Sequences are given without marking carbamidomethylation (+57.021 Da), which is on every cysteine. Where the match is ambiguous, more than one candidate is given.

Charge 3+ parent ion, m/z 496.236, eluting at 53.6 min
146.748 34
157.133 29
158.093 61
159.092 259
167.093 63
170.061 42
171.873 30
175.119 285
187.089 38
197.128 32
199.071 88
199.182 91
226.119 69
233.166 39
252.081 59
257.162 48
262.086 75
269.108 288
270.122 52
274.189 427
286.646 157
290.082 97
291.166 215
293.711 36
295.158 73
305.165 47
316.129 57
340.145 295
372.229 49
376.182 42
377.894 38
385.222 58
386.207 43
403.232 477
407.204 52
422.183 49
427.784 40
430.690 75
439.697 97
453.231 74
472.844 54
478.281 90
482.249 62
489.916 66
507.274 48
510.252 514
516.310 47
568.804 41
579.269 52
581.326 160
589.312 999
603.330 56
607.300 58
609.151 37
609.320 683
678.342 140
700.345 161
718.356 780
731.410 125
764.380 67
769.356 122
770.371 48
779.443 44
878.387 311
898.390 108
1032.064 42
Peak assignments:
175.119 → y1 +R
274.189 → y2 +V
403.232 → y3 +E
589.312 → y4 +W
295.158 → y4 2+
718.356 → y5 +E
878.387 → y6 +C
439.697 → y6 2+
269.108 → b2 +MH
340.145 → b3 +A
453.231 → b4 +L
510.252 → b5 +G
609.320 → b6 +V
305.165 → b6 2+
769.356 → b7 +C
898.390 → b8 +E
158.093 → y1-NH3
257.162 → y2-NH3
385.222 → y3-H2O
386.207 → y3-NH3
286.646 → y4-NH3 2+
700.345 → y5-H2O
430.690 → y6-H2O 2+
581.326 → a6
262.086 → int. CE-CO
290.082 → int. CE
316.129 → int. EW
159.092 → W immonium
Possible identities:
  MHALGVCEWEVR 99%
Calculated mass: 1485.6857 Da
Cleavages seen: 10 of 11
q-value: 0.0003
Precursor neutral mass: 1485.686 Da

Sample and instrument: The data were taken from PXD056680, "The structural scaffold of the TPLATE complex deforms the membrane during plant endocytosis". The sample originates from Arabidopsis thaliana. enzyme=trypsin.